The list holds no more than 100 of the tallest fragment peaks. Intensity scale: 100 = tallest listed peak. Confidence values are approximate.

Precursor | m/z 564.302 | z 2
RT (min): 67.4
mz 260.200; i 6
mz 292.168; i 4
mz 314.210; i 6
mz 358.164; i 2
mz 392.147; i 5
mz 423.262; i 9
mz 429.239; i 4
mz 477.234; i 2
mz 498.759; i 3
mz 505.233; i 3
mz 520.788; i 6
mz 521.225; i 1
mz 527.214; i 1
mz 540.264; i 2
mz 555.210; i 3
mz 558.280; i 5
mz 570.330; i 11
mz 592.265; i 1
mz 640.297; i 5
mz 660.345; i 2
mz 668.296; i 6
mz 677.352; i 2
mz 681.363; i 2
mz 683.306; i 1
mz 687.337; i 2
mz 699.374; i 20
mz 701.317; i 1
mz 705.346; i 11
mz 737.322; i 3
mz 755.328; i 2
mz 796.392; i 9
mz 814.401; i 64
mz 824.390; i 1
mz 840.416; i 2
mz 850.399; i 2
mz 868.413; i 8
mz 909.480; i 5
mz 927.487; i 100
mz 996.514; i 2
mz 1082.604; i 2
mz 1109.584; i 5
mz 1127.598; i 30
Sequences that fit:
- SLLDEFYKL	0.99
Molecular formula: C54H82N10O16; Calculated mass: 1126.5910 Da; Bond coverage: 8 of 8; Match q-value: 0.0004; Taxon: Homo sapiens; Stretches of unproven order: none
Fragment ions: [(260.200, "y2"), (292.168, "internal YK"), (314.210, "b3"), (358.164, "internal LDE"), (392.147, "internal DEF"), (423.262, "y3"), (429.239, "b4"), (498.759, "b8++"), (505.233, "internal LDEF"), (520.788, "y8++"), (540.264, "b5-H2O"), (555.210, "internal DEFY"), (558.280, "b5"), (570.330, "y4"), (677.352, "a6"), (681.363, "y5-H2O"), (687.337, "b6-H2O"), (699.374, "y5"), (705.346, "b6"), (796.392, "y6-H2O"), (814.401, "y6"), (840.416, "a7"), (850.399, "b7-H2O"), (868.413, "b7"), (909.480, "y7-H2O"), (927.487, "y7"), (996.514, "b8"), (1127.598, "precursor")]

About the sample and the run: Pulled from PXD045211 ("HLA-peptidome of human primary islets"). The sample derives from Homo sapiens. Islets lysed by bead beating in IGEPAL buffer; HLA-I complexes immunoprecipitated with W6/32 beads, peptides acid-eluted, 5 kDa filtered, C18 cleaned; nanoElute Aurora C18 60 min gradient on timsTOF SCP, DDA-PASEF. Experimental condition: material: pancreatic islets; clinical group: non-diabetic donor; treatment: none (untreated); extract: HLA class I-bound peptides (W6/32 immunoprecipitation). The peptides were measured without protease digestion. Which instrument? timsTOF SCP.